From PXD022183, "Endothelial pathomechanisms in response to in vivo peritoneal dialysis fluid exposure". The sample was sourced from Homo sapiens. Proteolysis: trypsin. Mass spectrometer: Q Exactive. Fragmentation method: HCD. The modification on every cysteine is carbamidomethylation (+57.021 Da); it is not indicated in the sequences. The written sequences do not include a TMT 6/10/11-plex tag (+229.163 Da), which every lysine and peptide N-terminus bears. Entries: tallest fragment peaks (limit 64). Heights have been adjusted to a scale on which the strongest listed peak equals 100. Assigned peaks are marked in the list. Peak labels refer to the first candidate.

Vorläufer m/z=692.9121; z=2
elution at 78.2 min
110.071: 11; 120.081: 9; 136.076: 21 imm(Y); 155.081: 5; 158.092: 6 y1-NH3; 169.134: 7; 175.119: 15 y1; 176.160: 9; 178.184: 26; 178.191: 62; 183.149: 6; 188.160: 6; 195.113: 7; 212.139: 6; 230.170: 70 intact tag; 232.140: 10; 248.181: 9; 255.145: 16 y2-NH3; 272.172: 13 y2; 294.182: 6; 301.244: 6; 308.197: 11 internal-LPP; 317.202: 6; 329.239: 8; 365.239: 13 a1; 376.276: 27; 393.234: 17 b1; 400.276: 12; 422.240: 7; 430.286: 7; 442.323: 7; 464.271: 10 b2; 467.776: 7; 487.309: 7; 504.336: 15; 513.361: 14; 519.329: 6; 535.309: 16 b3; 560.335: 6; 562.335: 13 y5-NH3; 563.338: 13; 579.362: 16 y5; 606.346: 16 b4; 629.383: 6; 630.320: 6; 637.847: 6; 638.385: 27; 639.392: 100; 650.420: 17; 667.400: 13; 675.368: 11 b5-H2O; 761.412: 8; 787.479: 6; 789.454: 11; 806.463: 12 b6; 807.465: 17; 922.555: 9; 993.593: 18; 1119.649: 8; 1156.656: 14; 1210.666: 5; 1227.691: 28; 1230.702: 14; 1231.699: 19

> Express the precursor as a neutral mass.
Evaluating 2 × (m/z − 1.00728) gives 1383.810 Da.

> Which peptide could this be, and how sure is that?
- YAAASLPPLPR, probability 0.99

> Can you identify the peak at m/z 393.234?
mz=393.234; ion=b1; description=the first residue (Y), charge 1+

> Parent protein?
HCLS1-binding protein 3 (HS1BP3, Q53T59), residues 85 to 95.

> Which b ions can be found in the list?
b1, b2, b3, b4 and b6.